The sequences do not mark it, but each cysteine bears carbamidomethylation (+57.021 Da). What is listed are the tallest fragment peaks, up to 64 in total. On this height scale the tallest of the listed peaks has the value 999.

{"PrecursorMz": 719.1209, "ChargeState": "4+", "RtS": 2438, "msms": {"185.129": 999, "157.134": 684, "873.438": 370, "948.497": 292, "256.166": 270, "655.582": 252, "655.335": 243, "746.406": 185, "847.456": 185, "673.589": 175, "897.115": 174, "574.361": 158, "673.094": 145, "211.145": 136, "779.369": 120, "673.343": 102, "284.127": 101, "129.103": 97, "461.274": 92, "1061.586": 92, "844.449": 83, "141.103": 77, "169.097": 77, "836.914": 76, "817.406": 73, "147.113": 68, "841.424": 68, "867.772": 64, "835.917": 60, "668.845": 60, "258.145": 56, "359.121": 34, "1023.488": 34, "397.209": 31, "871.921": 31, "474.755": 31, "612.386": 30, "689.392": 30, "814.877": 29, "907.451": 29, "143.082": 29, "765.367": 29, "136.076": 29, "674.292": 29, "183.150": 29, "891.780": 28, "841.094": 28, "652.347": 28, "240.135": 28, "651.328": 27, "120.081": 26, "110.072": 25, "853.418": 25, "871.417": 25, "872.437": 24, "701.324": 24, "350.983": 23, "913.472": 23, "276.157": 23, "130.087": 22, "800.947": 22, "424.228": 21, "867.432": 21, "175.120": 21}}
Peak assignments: 110.072 (imm. H), 129.103 (y1-H2O), 130.087 (y1-NH3), 141.103 (AP-CO internal), 147.113 (y1), 157.134 (a2), 169.097 (AP internal), 183.150 (PL-CO internal), 185.129 (b2), 211.145 (PL internal), 240.135 (APA internal), 256.166 (b3), 258.145 (y2-H2O), 276.157 (y2), 284.127 (PAD internal), 397.209 (PADL internal), 424.228 (y8++), 461.274 (y4), 474.755 (y9++), 574.361 (y5), 655.335 (y25++++), 655.582 (y25++++ iso1), 673.094 (y26++++), 673.343 (y26++++ iso1), 673.589 (y26++++ iso2), 689.392 (y6), 746.406 (y7), 817.406 (y23+++), 841.094 (y24+++), 841.424 (y24+++ iso1), 844.449 (y17++), 847.456 (y8), 873.438 (y25+++), 897.115 (y26+++), 948.497 (y9), 1061.586 (y10)
Top hit: ALAPADLMEHHSGSQGPLLTTGDLGKEK (99%)
Modifications: none | Chemical formula: C123H201N35O42S | Error: +5.4 ppm | Matched intensity: 85% | Backbone bonds with an ion: 14 of 27 | Protein match: Mediator of RNA polymerase II transcription subunit 1 (MED1, Q15648) | Position in protein: 940-967 | Taxon: Homo sapiens

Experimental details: organism=Homo sapiens. The protease here was trypsin. Dissociation method: HCD.